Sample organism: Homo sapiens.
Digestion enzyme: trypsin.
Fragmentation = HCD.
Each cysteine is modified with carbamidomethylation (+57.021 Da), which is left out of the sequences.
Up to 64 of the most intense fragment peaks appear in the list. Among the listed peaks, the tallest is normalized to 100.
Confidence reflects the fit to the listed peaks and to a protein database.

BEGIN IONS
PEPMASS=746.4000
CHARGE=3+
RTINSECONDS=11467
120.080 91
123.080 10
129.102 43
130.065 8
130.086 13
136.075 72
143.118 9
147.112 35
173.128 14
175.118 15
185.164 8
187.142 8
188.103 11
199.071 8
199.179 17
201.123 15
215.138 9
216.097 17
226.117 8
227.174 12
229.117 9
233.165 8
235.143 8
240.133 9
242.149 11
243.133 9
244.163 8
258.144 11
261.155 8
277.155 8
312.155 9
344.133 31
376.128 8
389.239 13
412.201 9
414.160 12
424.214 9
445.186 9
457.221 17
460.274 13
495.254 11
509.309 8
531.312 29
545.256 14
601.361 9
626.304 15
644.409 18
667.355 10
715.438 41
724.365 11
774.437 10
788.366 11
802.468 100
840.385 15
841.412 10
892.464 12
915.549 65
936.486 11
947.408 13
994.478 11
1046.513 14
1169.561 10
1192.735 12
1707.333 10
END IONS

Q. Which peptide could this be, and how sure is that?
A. NTSELVSSEVYLLSALAALQ(deam)K (prob. 99%)

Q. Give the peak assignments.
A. y1 = 147.112 | y3 = 389.239 | y4 = 460.274 | y5 = 531.312 | y7 = 715.438 | y8 = 802.468 | y9 = 915.549 | b2 = 216.097 | b5 = 545.256 | b10 = 1046.513 | y1-H2O = 129.102 | y1-NH3 = 130.086 | y2-H2O = 258.144 | b2-NH3 = 199.071 | b4-H2O = 414.160 | b6-H2O = 626.304 | a2 = 188.103 | internal LS-CO = 173.128 | internal LL-CO = 199.179 | internal LS = 201.123 | internal EL-CO = 215.138 | internal LL = 227.174 | internal EV = 229.117 | internal EL = 243.133 | internal YL = 277.155 | imm. Y = 136.075

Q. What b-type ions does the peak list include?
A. b2, b5 and b10.

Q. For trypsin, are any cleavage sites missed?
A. There are none.